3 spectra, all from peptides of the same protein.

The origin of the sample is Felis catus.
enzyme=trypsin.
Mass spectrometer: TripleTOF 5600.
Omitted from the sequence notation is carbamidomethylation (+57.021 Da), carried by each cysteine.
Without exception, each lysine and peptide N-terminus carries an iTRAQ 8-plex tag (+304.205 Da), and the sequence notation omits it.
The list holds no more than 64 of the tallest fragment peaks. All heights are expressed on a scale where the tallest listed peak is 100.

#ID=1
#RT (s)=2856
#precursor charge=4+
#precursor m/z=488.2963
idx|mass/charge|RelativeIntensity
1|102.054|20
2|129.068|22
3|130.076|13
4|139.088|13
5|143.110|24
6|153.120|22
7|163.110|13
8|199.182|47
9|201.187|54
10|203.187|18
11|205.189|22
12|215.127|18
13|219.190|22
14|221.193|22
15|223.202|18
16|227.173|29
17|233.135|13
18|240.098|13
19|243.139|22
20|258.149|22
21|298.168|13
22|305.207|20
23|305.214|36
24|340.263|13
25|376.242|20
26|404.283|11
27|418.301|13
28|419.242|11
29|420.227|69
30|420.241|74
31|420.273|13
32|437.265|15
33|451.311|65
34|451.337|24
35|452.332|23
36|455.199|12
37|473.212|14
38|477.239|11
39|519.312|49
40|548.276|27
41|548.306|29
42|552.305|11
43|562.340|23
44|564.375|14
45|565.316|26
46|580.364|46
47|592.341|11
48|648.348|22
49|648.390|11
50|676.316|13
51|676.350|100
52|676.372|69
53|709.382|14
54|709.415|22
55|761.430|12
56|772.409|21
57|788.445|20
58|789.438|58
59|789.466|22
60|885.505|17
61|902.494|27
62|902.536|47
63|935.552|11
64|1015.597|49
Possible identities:
* DQQILLLLEEK 0.99
Peak assignments:
- immonium E, 102.054
- cleaved tag, 305.214
- int ILL, 340.263
- b1, 420.241
- y1, 451.311
- b2, 548.306
- y2-18, 562.340
- y2, 580.364
- b3, 676.350
- y3, 709.415
- b4-17, 772.409
- b4, 789.438
- b5-17, 885.505
- b5, 902.536
- b6, 1015.597

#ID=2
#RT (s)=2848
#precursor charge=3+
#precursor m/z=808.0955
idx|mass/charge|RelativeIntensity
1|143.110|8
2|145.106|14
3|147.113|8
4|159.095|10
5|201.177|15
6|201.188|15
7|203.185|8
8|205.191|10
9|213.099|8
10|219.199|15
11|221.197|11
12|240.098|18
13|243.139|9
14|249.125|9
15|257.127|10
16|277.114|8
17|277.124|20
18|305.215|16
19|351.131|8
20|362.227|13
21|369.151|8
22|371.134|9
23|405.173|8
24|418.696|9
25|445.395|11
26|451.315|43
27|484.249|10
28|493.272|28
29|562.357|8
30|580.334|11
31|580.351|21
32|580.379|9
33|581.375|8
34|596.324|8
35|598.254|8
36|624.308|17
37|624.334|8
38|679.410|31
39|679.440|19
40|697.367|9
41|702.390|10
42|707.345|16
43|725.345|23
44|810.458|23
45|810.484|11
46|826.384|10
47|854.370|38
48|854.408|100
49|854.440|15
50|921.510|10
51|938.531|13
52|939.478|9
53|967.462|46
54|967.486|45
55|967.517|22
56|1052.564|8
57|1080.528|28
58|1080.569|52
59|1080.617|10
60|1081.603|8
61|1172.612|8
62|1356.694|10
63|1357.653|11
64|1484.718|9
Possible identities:
* GMMTELLFEQQMVEK 0.90
Peak assignments:
- b1, 362.227
- int FEQ, 405.173
- y1, 451.315
- b2, 493.272
- y2-18, 562.357
- y2, 580.351
- a3, 596.324
- b3, 624.308
- y3, 679.440
- a4, 697.367
- b4-18, 707.345
- b4, 725.345
- y4, 810.458
- b5, 854.408
- y5-17, 921.510
- y5, 938.531
- b6, 967.486
- b7, 1080.569
- b9, 1356.694
- b10, 1484.718

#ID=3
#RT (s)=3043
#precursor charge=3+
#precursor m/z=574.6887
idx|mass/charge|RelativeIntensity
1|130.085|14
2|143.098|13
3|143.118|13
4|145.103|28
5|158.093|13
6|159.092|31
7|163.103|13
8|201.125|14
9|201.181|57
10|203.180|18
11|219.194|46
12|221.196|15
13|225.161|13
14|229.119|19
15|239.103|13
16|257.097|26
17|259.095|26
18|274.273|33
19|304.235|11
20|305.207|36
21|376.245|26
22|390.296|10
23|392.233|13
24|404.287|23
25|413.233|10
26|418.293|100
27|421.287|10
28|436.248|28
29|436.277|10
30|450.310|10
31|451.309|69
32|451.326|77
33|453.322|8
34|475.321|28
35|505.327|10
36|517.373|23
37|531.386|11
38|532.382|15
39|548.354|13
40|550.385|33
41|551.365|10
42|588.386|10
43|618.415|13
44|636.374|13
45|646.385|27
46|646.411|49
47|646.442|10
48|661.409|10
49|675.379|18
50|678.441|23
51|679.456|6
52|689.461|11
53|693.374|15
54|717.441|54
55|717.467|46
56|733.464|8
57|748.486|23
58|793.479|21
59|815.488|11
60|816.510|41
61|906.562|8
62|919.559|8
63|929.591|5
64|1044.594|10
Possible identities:
* IVEAVLDQVK 0.99
Peak assignments:
- a1, 390.296
- b1, 418.293
- y1, 451.326
- b2, 517.373
- y2, 550.385
- a3, 618.415
- b3, 646.411
- y3-17, 661.409
- y3, 678.441
- b4, 717.441
- y4, 793.479
- b5, 816.510
- y5, 906.562
- b6, 929.591

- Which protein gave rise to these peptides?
  A-kinase anchoring protein 13 (AKAP13, A0ABI7ZL75).